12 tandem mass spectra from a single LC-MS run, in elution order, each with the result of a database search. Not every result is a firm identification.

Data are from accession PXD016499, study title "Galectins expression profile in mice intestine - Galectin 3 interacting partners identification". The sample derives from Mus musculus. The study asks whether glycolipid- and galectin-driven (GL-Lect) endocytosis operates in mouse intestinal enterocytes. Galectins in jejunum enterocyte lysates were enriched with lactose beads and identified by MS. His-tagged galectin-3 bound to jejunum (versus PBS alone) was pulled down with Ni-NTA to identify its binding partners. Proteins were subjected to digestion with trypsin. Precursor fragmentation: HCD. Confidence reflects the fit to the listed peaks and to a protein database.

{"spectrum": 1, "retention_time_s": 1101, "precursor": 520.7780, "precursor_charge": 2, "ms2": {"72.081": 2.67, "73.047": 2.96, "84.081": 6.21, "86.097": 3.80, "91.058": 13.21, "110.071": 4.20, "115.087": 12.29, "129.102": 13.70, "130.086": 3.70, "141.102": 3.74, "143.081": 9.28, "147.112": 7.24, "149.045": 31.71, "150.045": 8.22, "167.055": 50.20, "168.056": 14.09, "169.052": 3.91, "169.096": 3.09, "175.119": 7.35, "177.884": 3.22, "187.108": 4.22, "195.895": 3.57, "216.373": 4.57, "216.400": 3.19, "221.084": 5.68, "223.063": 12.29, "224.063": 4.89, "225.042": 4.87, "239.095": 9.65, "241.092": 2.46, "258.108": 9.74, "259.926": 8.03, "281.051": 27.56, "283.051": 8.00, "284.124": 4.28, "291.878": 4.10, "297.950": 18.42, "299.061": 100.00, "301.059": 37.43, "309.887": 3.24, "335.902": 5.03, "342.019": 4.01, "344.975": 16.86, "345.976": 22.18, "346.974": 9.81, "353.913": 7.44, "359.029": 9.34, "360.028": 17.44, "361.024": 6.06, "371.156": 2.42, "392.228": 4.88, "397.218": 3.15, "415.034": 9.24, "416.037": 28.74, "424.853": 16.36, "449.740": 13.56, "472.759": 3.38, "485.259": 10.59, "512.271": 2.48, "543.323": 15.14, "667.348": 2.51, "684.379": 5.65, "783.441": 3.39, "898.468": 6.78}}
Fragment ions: 147.112 y1+, 684.379 y5+, 783.441 y6+, 392.228 y6++, 898.468 y7+, 449.740 y7++, 485.259 y8++, 143.081 b2+, 258.108 b3+, 129.102 y1-H2O+, 130.086 y1-NH3+, 667.348 y5-NH3+, 115.087 a2+, 72.081 imm V, 84.081 imm K-NH3, 110.071 imm H
Potential peptides:
1. AADVH(+15.99)EVRK - doubtful, 35%
2. something else - leaning, 65%

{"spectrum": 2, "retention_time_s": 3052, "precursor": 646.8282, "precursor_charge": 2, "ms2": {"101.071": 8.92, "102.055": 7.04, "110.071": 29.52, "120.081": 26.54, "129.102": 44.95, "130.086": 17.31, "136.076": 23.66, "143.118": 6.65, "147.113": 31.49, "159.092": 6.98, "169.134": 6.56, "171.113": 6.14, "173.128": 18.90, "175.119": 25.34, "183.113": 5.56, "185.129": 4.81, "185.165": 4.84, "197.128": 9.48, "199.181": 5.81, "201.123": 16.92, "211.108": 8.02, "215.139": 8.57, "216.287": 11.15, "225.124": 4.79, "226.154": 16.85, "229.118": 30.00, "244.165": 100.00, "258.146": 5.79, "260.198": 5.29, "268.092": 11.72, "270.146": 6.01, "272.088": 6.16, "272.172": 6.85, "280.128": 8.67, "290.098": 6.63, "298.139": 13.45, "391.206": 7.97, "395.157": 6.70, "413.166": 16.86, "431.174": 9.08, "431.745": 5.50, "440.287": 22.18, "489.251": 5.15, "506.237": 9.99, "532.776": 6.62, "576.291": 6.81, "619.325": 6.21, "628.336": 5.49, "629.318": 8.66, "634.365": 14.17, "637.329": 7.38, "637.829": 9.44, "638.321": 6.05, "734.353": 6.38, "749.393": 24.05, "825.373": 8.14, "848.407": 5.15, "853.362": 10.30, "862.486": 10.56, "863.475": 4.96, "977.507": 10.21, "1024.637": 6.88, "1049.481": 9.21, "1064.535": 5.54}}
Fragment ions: 147.113 y1+, 244.165 y2+, 440.287 y4+, 634.365 y6+, 749.393 y7+, 862.486 y8+, 431.745 y8++, 977.507 y9+, 489.251 y9++, 1064.535 y10+, 532.776 y10++, 576.291 y11++, 229.118 b2+, 431.174 b4+, 853.362 b8+, 1049.481 b10+, 129.102 y1-H2O+, 130.086 y1-NH3+, 226.154 y2-H2O+, 211.108 b2-H2O+, 298.139 b3-H2O+, 413.166 b4-H2O+, 201.123 a2+, 825.373 a8+, 637.829 parent-H2O++, 638.321 parent-NH3++, 169.134 int(PV-CO), 197.128 int(PV), 272.088 int(SSD-H2O), 290.098 int(SSD), 391.206 int(GHPV), 110.071 imm H
Potential peptides:
1. (+27.99)-ISSDLDGHPVPK - leaning, 70%
2. IS(+27.99)SDLDGHPVPK - doubtful, 15%
3. something else - doubtful, 15%
The fragments leave the site open.
Protein: Transketolase (Tkt, P40142); Residues: 103-114; Species: Mus musculus

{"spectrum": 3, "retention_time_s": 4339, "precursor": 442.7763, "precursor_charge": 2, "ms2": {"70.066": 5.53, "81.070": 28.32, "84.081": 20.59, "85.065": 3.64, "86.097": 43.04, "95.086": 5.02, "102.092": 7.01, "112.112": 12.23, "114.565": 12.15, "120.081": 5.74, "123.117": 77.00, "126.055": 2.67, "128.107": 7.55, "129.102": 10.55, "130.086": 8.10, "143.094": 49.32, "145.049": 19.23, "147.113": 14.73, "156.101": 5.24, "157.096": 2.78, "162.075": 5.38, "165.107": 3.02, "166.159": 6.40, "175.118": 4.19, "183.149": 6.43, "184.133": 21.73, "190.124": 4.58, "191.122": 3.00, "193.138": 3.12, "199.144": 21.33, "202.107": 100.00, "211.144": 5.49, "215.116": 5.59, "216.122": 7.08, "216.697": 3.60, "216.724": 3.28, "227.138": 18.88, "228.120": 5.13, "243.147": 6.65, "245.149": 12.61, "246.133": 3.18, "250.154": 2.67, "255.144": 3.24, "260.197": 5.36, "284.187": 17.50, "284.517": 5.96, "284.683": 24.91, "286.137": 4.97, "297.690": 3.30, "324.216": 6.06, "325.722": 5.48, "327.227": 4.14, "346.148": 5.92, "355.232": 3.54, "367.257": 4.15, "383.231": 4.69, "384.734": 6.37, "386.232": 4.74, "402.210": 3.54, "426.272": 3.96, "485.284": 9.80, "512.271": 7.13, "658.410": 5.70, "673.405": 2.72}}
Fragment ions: 147.113 y1+, 260.197 y2+, 658.410 y6+, 227.138 b2+, 383.231 b4+, 512.271 b5+, 129.102 y1-H2O+, 130.086 y1-NH3+, 112.112 a1+, 199.144 a2+, 355.232 a4+, 84.081 imm K-NH3, 86.097 imm L/I
Potential peptides:
1. (+26.02)-ISGVELLK - leaning, 65%
2. something else - doubtful, 35%

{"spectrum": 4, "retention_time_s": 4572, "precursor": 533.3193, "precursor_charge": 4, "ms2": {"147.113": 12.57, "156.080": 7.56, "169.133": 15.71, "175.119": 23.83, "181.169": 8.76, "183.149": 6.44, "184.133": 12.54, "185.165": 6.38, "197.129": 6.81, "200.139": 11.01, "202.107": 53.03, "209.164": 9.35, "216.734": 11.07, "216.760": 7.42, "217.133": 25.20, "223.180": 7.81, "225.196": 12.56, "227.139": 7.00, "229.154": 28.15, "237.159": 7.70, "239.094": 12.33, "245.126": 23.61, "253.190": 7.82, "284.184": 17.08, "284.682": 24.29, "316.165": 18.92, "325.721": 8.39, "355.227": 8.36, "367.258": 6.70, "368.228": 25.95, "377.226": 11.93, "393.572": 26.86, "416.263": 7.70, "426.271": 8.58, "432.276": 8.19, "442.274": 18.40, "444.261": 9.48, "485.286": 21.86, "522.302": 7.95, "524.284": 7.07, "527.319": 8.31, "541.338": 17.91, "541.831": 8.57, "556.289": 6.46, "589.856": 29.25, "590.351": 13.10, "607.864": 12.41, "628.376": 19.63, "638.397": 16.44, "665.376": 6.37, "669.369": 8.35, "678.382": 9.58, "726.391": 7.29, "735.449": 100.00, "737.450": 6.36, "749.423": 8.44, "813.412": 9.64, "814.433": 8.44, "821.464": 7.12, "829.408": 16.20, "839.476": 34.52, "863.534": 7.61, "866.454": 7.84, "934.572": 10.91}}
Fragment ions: 175.119 y1+, 442.274 y4+, 541.338 y5+, 638.397 y6+, 735.449 y7+, 368.228 y7++, 863.534 y8+, 432.276 y8++, 934.572 y9+, 589.856 y11++, 393.572 y11+++, 522.302 b5+, 669.369 b6+, 839.476 b8+, 821.464 b8-H2O+, 316.165 int(PFA), 444.261 int(PFAK)
Potential peptides:
1. IAVHTFLGIPFAKPPVGPLR - confident, 99%
Mass error: -1.5 ppm; Protein: Pyrethroid hydrolase Ces2e (Ces2e, Q8BK48); Residues: 53-72; Species: Mus musculus; Termini: one end was not made by the enzyme

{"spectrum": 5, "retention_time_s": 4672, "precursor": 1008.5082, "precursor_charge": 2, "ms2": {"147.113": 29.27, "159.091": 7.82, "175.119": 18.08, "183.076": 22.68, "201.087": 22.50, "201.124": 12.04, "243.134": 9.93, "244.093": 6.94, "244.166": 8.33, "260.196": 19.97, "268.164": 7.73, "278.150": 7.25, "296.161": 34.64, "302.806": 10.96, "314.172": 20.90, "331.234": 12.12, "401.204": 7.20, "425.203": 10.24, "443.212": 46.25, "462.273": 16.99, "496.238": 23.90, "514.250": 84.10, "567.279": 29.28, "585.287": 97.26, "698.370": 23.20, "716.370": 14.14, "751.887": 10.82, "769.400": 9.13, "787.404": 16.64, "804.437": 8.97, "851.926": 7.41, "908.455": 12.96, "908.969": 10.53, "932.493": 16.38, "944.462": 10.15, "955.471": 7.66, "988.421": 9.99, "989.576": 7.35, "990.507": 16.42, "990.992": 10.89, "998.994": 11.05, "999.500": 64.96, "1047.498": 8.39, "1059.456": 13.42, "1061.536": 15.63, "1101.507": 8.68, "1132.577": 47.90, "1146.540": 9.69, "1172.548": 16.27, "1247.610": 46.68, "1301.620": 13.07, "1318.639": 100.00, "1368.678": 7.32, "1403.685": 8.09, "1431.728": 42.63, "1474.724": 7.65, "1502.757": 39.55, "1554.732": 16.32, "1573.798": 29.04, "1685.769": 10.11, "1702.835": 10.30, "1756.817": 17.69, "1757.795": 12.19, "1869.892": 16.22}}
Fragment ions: 147.113 y1+, 260.196 y2+, 331.234 y3+, 462.273 y4+, 804.437 y7+, 932.493 y8+, 1061.536 y9+, 1132.577 y10+, 1247.610 y11+, 1318.639 y12+, 1431.728 y13+, 716.370 y13++, 1502.757 y14+, 751.887 y14++, 1573.798 y15+, 787.404 y15++, 1702.835 y16+, 851.926 y16++, 908.455 y17++, 201.087 b2+, 314.172 b3+, 443.212 b4+, 514.250 b5+, 585.287 b6+, 698.370 b7+, 769.400 b8+, 955.471 b10+, 1368.678 b13+, 1554.732 b15+, 1685.769 b16+, 1756.817 b17+, 1869.892 b18+, 1301.620 y12-NH3+, 183.076 b2-H2O+, 296.161 b3-H2O+, 425.203 b4-H2O+, 496.238 b5-H2O+, 567.279 b6-H2O+, 999.500 parent-H2O++, 201.124 int(SL), 243.134 int(LE), 401.204 int(SLEA)
Potential peptides:
1. (+42.01)-ASLEAAIADAEQRGEMAIK - leaning, 80%
2. something else - doubtful, 20%

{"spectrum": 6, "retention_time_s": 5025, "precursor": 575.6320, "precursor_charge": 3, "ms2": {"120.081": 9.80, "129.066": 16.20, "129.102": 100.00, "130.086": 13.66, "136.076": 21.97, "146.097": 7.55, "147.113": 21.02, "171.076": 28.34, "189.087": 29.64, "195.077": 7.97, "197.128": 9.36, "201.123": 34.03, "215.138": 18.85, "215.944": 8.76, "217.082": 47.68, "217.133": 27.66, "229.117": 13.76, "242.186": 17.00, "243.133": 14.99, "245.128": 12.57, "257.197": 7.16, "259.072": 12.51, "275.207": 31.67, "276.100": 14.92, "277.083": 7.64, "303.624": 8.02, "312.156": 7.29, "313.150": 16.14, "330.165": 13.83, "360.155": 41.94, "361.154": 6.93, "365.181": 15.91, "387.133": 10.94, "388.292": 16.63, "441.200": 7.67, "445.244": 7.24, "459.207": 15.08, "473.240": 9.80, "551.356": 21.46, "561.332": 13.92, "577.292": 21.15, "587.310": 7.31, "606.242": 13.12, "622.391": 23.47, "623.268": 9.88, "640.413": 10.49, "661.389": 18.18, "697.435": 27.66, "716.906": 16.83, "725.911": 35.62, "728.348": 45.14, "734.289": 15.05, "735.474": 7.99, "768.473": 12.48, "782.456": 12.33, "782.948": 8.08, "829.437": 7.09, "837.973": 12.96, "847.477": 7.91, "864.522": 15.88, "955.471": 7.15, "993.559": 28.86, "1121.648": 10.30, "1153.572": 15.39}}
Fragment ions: 728.348 y6+, 955.471 y8+, 1153.572 y10+, 577.292 y10++, 245.128 b2+, 360.155 b3+, 473.240 b4+, 146.097 a1+, 217.133 a2+, 445.244 a4+, 120.081 imm F
Potential peptides:
1. (+26.02)-FADIVPTNLPHMTSR - doubtful, 35%
2. something else - leaning, 65%

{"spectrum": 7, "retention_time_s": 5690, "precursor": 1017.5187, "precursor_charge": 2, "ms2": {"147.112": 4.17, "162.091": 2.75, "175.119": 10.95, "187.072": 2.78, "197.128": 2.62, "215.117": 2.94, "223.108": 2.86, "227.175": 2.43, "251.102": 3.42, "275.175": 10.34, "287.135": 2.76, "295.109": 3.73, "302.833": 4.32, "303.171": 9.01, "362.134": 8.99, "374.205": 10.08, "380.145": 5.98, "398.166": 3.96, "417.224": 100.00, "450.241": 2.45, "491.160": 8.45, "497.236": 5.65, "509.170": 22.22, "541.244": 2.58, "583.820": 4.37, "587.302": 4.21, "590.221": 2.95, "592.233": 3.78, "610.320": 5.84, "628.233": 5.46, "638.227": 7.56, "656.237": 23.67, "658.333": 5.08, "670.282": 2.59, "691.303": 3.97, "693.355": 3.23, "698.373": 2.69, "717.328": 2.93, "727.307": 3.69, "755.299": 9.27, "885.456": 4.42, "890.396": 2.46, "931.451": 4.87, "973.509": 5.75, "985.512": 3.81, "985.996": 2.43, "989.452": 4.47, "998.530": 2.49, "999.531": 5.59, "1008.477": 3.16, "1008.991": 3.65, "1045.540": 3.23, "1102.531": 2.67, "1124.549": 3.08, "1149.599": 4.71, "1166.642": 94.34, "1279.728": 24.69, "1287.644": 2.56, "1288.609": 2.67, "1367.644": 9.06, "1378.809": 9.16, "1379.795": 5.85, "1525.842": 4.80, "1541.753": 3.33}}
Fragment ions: 175.119 y1+, 450.241 y3+, 587.302 y4+, 658.333 y5+, 885.456 y7+, 1166.642 y10+, 583.820 y10++, 1279.728 y11+, 1378.809 y12+, 1525.842 y13+, 362.134 b3+, 509.170 b4+, 656.237 b5+, 755.299 b6+, 1149.599 y10-NH3+, 491.160 b4-H2O+, 592.233 b5-CH4SO+, 638.227 b5-H2O+, 691.303 b6-CH4SO+, 187.072 a2+, 727.307 a6+, 985.512 parent-CH4SO++, 1008.991 parent-NH3++, 295.109 int(FM(+15.99)), 541.244 int(FM(+15.99)FV)
Potential peptides:
1. (+42.01)-GDFM(+15.99)FVIPALQVAHFQR - fairly confident, 85%
2. something else - doubtful, 15%
Mass error: +1.7 ppm

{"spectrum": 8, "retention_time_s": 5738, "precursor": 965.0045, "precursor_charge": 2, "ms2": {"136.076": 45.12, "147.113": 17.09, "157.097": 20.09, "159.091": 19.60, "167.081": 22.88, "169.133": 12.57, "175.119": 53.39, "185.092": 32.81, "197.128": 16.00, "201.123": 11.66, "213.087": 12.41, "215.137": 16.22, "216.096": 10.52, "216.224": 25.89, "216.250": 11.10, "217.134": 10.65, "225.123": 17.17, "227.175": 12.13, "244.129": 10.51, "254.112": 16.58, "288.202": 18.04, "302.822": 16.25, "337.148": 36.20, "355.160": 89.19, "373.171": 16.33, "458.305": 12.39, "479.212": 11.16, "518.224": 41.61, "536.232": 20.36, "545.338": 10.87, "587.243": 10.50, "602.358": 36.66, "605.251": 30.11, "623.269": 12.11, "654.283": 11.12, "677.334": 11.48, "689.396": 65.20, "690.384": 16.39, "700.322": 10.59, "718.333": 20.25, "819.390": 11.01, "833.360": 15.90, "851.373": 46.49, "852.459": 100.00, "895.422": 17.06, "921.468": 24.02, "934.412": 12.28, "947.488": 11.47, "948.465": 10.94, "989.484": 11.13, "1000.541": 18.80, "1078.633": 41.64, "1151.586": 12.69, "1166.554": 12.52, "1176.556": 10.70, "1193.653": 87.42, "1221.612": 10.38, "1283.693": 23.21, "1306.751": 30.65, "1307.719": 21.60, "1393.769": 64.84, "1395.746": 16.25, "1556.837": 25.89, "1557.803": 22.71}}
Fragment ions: 175.119 y1+, 288.202 y2+, 458.305 y4+, 545.338 y5+, 602.358 y6+, 689.396 y7+, 852.459 y8+, 1078.633 y10+, 1193.653 y11+, 1306.751 y12+, 1393.769 y13+, 1556.837 y14+, 185.092 b2+, 373.171 b4+, 536.232 b5+, 623.269 b6+, 851.373 b8+, 167.081 b2-H2O+, 254.112 b3-H2O+, 355.160 b4-H2O+, 518.224 b5-H2O+, 605.251 b6-H2O+, 718.333 b7-H2O+, 833.360 b8-H2O+, 157.097 a2+, 244.129 a3+, 201.123 int(SL), 227.175 int(IL), 479.212 int(YSLD), 136.076 imm Y
Potential peptides:
1. (+42.01)-AASTYSLDILYSGSGILR - fairly confident, 85%
2. something else - doubtful, 15%
Mass error: +2.8 ppm; Protein: Microsomal triglyceride transfer protein large subunit (Mttp, O08601); Residues: 626-643; Species: Mus musculus

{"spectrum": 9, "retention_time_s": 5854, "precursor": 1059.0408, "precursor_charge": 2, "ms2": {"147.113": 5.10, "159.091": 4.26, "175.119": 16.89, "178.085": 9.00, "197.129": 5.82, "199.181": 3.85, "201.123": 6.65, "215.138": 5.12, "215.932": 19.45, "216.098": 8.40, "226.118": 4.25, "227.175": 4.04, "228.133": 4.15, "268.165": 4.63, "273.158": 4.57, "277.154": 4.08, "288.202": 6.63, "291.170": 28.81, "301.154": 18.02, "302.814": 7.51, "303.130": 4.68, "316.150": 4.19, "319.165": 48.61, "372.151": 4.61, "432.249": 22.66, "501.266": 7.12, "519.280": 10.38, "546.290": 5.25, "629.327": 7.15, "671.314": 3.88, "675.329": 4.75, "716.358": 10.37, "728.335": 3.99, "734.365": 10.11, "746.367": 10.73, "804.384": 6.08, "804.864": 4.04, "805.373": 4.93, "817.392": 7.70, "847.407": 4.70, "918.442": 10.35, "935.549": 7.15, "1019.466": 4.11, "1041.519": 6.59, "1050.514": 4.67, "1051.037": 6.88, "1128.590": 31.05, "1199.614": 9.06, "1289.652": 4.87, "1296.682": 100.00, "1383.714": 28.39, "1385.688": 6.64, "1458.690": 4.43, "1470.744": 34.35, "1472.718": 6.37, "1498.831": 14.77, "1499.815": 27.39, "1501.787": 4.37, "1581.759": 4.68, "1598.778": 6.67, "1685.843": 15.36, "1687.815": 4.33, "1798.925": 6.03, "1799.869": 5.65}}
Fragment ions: 175.119 y1+, 288.202 y2+, 546.290 y4+, 675.329 y5+, 746.367 y6+, 817.392 y7+, 1128.590 y10+, 1296.682 y12+, 1383.714 y13+, 1470.744 y14+, 1598.778 y15+, 1685.843 y16+, 1798.925 y17+, 319.165 b2+, 432.249 b3+, 519.280 b4+, 734.365 b6+, 1199.614 b11+, 1581.759 y15-NH3+, 301.154 b2-H2O+, 501.266 b4-H2O+, 629.327 b5-H2O+, 716.358 b6-H2O+, 804.384 b7-NH3+, 178.085 a1+, 291.170 a2+, 1050.514 parent-NH3++, 197.129 int(LT-H2O), 199.181 int(LL-CO), 201.123 int(LS), 215.138 int(LT), 216.098 int(SQ), 227.175 int(LL), 303.130 int(SQS)
Potential peptides:
1. (+42.01)-YLLSQSSPAPLTAAEEELR - leaning, 80%
2. something else - doubtful, 20%

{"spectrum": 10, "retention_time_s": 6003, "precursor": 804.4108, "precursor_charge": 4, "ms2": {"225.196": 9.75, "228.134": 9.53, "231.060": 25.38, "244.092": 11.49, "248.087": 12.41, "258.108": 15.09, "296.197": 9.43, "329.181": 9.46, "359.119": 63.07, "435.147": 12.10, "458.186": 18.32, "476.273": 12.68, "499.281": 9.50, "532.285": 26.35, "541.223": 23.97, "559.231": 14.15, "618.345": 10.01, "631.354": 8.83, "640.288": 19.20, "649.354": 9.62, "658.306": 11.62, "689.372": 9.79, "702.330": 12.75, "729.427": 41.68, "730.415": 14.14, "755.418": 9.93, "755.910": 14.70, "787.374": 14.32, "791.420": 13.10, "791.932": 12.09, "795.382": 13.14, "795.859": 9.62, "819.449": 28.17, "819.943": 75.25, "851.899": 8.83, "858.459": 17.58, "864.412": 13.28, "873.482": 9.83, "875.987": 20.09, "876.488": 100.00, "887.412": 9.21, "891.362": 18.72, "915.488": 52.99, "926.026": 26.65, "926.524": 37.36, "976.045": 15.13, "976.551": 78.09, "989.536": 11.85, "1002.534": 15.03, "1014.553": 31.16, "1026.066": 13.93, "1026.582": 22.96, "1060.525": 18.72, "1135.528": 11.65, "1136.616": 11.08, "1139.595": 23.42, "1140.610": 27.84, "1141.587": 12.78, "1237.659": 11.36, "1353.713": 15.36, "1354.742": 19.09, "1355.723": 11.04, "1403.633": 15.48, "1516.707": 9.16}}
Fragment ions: no assignments
Potential peptides: unassigned

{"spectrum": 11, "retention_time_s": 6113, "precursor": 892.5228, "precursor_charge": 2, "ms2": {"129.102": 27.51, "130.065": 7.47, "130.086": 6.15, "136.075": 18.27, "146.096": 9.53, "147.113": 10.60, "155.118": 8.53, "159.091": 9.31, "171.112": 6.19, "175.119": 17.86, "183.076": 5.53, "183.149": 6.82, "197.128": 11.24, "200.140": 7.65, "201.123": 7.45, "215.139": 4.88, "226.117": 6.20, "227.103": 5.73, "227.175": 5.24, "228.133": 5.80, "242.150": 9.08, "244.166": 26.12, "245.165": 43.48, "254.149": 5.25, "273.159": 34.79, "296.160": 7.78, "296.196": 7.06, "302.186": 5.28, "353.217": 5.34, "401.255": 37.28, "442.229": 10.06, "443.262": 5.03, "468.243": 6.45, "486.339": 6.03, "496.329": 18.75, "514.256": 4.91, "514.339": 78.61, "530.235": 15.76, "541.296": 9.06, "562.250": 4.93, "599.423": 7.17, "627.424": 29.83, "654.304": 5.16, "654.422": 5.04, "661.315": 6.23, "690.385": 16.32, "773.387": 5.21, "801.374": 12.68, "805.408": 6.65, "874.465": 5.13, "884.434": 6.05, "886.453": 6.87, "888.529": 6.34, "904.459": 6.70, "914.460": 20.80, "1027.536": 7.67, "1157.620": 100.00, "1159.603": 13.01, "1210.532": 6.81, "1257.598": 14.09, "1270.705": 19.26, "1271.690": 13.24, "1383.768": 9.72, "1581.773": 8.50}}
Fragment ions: 147.113 y1+, 244.166 y2+, 690.385 y6+, 805.408 y7+, 1157.620 y11+, 1270.705 y12+, 273.159 b2+, 401.255 b3+, 514.339 b4+, 627.424 b5+, 129.102 y1-H2O+, 130.086 y1-NH3+, 496.329 b4-H2O+, 245.165 a2+, 227.175 int(II), 254.149 int(PGV), 353.217 int(PGVV), 468.243 int(PGVVD)
Potential peptides:
1. (+26.02)-VFKIIPGVVDGEFLPK - fairly confident, 85%
2. something else - doubtful, 15%
Mass error: +1.5 ppm; Protein: Pyrethroid hydrolase Ces2e (Ces2e, Q8BK48); Residues: 306-321; Species: Mus musculus

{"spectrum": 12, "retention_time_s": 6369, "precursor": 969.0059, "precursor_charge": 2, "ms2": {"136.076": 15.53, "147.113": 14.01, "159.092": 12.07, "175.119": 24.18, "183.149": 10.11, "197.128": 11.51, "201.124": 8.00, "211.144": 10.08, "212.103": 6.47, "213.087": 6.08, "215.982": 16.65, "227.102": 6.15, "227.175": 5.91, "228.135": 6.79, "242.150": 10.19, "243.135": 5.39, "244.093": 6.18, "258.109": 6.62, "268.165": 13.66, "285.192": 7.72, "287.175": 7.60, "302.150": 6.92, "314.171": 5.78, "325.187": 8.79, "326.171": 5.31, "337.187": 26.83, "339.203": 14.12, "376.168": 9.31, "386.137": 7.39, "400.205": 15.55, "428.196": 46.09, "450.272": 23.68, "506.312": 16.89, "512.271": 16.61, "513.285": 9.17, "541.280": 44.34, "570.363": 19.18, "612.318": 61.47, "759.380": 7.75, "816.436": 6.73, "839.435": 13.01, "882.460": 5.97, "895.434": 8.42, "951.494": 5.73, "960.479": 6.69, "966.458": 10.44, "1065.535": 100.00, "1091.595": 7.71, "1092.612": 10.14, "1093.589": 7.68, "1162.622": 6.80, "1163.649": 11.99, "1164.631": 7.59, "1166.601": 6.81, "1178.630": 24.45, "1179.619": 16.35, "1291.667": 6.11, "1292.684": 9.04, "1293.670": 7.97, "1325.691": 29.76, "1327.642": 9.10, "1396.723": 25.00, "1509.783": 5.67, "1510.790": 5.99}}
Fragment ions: 175.119 y1+, 506.312 y4+, 839.435 y7+, 1065.535 y9+, 1178.630 y10+, 1325.691 y11+, 1396.723 y12+, 197.128 b2+, 268.165 b3+, 428.196 b4+, 541.280 b5+, 612.318 b6+, 759.380 b7+, 513.285 a5+, 960.479 parent-NH3++, 183.149 int(LP-CO), 211.144 int(LP), 227.102 int(PE)
Potential peptides:
1. (+26.02)-LGAC(+57.02)LAFLPEAFDFIAR - fairly confident, 90%
Mass error: +2.9 ppm; Protein: Deaminated glutathione amidase (Nit1, Q8VDK1); Residues: 73-89; Species: Mus musculus